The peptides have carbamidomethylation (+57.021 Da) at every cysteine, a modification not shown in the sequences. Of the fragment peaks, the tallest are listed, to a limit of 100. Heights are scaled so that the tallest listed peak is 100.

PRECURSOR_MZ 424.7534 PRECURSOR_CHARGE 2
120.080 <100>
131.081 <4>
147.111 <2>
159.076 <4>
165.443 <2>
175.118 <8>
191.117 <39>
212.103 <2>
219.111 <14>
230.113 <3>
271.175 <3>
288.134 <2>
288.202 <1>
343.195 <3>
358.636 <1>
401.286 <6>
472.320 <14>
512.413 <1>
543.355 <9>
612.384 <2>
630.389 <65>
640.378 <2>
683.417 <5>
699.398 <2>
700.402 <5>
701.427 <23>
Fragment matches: 175.118 (y1); 288.202 (y2); 401.286 (y3); 472.320 (y4); 543.355 (y5); 630.389 (y6); 701.427 (y7); 219.111 (b2); 271.175 (y2-NH3); 612.384 (y6-H2O); 683.417 (y7-H2O); 288.134 (b3-H2O); 191.117 (a2); 131.081 (internal AS-CO); 159.076 (internal AS); 212.103 (internal ASA-H2O); 230.113 (internal ASA); 343.195 (internal SAAL); 120.080 (imm(F))
Assignment: FASAALIR
Estimated probability: 0.99
Competing matches: none in contention
PTMs: none; Calculated monoisotopic mass: 847.4916 Da; Precursor error: +0.8 ppm; Explained intensity: 95%; Neutral mass: 847.492 Da; Residues the ladder does not order: none

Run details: Proteins were cut into peptides with trypsin. Fragmentation was carried out by HCD, with Orbitrap Exploris 480 as the instrument.